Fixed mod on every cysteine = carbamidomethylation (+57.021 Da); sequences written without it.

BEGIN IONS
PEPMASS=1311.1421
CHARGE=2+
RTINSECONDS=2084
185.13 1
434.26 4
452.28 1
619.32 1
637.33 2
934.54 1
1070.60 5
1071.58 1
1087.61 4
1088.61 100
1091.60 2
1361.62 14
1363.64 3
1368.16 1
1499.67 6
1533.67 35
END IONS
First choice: SADNQEYFERHRWPPVWYLK (prob. 0.50); or something else (prob. 0.50)
Marked peaks: y8-NH3 (1071.58); y8 (1088.61); b12 (1533.67)

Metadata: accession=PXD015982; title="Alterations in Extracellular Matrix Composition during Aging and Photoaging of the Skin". The sample was prepared from Homo sapiens. Conditions of this sample: material: skin, hip; extract: cellular fraction (NaCl/CHAPS). Protease used: trypsin. The peptides were measured on LTQ Orbitrap Velos.